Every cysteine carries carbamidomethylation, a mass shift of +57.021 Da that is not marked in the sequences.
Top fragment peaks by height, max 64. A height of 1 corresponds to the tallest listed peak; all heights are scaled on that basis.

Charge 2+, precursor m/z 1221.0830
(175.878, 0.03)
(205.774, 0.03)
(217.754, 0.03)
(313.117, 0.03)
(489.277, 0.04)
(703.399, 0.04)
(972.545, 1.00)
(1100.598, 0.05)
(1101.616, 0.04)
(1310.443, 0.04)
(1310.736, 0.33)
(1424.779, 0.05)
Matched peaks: y4 = 489.277, y6 = 703.399, y9 = 972.545, y10 = 1100.598, y12 = 1310.736, y13 = 1424.779
Assignment: SSSFYEDNSNPLQPTATISNLR
Assignment confidence: fairly confident, 90%
PTMs: none
Mass error: +0.3 ppm
Bonds covered: 6 of 21
Source protein: Long-chain fatty acid transport protein (SAMN05444388_102519, A0A1M5JH20)
Residues: 254-275
Order taken from the database: S1-S9, P11-L12, P14-A16, T17-I18, S19-R22

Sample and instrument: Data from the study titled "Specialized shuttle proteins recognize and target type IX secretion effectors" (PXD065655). The sample was taken from Flavobacterium johnsoniae. Experimental condition: strain: CJ1827 (streptomycin-resistant derivative of ATCC 17061); material: cell lysate; medium: Casitone Yeast Extract (CYE); extract: anti-GFP co-immunoprecipitation after DSSO cross-linking. Protease for the digest: trypsin. Measurements were performed with Q Exactive Plus as the instrument. Note that fragments of known charge are reported as if singly charged.